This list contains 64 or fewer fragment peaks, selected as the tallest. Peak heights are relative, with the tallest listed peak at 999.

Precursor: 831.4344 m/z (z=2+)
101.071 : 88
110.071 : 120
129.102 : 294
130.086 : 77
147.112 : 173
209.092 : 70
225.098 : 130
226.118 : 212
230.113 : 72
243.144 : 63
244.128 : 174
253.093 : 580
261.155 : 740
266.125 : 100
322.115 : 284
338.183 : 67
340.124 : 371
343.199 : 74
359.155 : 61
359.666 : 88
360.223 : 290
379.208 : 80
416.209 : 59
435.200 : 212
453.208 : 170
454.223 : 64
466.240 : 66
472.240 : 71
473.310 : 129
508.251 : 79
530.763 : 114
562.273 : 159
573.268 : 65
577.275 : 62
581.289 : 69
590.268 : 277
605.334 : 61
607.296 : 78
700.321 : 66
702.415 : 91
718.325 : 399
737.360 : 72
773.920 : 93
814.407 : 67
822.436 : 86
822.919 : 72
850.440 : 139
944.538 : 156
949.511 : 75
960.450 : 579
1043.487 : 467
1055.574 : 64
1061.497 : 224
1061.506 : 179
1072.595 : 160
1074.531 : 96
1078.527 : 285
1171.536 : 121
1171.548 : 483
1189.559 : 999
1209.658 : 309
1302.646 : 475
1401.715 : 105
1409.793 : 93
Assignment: DHSLHQIETQLVNK, probability 0.99
Theoretical neutral mass: 1660.8533 Da
Mass error: +0.6 ppm
Bond coverage: 13 of 13
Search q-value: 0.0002
Precursor neutral mass: 1660.854 Da
Peak identities:
ion	m/z
b10	1189.559
y2	261.155
b2	253.093
b8	960.450
b10-H2O	1171.548
b11	1302.646
b9-H2O	1043.487
b6	718.325
b3	340.124
y10	1209.658
y1-H2O	129.102
y3	360.223
b3-H2O	322.115
b5	590.268
b9	1061.497
b4-H2O	435.200
y2-NH3	244.128
y1	147.112
b4	453.208
y9	1072.595
a5	562.273
y8	944.538
a2	225.098
y4	473.310
H immonium	110.071
b12	1401.715
internal HQ	266.125
y13++	773.920
y6	702.415
Q immonium	101.071
prec-H2O++	822.436
internal LHQ	379.208
internal HQIE	508.251
y1-NH3	130.086
y3-NH3	343.199
internal TQ	230.113
prec-NH3++	822.919
internal QIET	472.240
internal HSL	338.183
internal SLHQ	466.240
b6-H2O	700.321
y9-NH3	1055.574
y2-H2O	243.144
internal ETQ	359.155
y10++	605.334
b7++	416.209

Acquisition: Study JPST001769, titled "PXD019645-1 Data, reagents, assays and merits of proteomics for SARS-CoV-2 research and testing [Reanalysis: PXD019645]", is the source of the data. Digestion enzyme: trypsin. Measured on Orbitrap Fusion Lumos.